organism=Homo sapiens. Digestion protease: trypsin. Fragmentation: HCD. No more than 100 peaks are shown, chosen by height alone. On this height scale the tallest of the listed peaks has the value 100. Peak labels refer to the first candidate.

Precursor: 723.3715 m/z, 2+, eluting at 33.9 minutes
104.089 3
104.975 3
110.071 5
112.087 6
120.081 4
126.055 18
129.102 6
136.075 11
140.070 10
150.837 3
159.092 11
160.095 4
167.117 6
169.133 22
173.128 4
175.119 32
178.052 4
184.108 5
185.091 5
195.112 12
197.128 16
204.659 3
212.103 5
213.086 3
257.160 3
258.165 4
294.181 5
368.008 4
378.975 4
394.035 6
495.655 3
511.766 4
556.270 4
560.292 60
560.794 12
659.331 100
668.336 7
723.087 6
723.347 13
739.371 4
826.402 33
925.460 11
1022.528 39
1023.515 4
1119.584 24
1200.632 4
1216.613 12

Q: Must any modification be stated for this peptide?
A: Nope.

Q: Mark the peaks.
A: y1 (175.119), y6 (668.336), y7 (739.371), y8 (826.402), y9 (925.460), y10 (1022.528), y10^2 (511.766), y11 (1119.584), y11^2 (560.292), y12 (1216.613), y13^2 (659.331), b11 (1023.515), b2-18 (212.103), b2-17 (213.086), int PP-28 (167.117), int PV-28 (169.133), int PP (195.112), int PV (197.128), int PPV (294.181), imm R-17 (112.087), imm F (120.081), y11^2 isotope (560.794)

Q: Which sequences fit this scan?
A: QTPPPVSATSGTFR, probability 0.99

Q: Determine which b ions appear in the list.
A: b11.

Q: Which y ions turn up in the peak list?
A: y1, y6, y7, y8, y9, y10, y11, y12 and y13.

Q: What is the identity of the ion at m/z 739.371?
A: m/z 739.371 corresponds to y7, i.e. the last 7 residues (ATSGTFR), charge 1+.

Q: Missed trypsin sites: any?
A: Missed cleavages: none.